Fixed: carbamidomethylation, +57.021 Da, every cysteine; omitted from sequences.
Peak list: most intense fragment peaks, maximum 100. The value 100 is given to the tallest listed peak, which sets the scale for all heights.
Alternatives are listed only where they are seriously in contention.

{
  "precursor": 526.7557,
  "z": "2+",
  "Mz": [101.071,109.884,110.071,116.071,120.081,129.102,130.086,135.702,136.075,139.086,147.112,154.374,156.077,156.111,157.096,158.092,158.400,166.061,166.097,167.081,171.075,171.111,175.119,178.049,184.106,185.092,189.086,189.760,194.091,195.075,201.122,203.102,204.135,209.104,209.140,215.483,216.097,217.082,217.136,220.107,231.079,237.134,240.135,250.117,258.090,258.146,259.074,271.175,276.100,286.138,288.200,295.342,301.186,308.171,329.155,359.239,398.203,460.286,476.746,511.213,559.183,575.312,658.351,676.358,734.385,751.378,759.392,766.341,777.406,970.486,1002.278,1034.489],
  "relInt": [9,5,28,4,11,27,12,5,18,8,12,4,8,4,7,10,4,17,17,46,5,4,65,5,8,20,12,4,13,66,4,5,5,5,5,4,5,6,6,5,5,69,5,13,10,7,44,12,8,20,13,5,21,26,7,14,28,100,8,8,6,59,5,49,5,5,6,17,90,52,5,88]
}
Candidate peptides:
* QM(+15.99)TTDTAIR (very strong, 99%)
Modifications: oxidation on M2
Formula: C41H73N13O17S
Monoisotopic mass: 1051.4968 Da
Matched intensity: 38%
Bond coverage: 7 of 8
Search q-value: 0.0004
Precursor neutral mass: 1051.497 Da
Peaks accounted for:
y1+ 175.119
y2+ 288.200
y3+ 359.239
y4+ 460.286
y5+ 575.312
y6+ 676.358
y7+ 777.406
b2+ 276.100
y1-NH3+ 158.092
y2-NH3+ 271.175
y6-H2O+ 658.351
y7-H2O+ 759.392
b2-H2O+ 258.090
b2-NH3+ 259.074
a1+ 101.071

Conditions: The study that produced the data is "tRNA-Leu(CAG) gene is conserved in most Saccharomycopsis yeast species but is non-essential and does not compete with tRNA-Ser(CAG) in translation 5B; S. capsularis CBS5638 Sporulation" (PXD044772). Sample origin: Saccharomycopsis capsularis. Recorded for this sample: strain: CBS5638; material: cells; treatment: sporulation; time: 24 days; medium: YM agar. The digesting enzyme was trypsin. The peptides were measured on Q Exactive. Fragment peaks have been charge-reduced to 1+ wherever their charge could be determined.